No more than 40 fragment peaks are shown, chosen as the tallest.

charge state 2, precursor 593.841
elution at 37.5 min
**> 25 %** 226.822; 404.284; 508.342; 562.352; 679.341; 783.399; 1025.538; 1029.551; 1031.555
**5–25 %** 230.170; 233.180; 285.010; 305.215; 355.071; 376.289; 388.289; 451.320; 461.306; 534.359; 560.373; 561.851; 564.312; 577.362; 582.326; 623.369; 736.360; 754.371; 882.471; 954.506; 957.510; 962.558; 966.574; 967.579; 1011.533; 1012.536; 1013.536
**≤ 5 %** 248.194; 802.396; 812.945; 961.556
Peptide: (ac)-ATIHVDGK(tmtpro)
Certainty: 90%
Modifications: acetylation on the N-terminus and a TMTpro tag on K8
Formula: C46[13C]7H88N12[15N]2O16
Bond coverage: 3 of 7
Order not shown by the fragments: A1-V5
Peak labels: 451.320 (y_1), 508.342 (y_2), 623.369 (y_3), 564.312 (b_5), 679.341 (b_6), 736.360 (b_7), 305.215 (cleaved tag)

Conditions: Protease used: trypsin. Spectra from Orbitrap Fusion Lumos.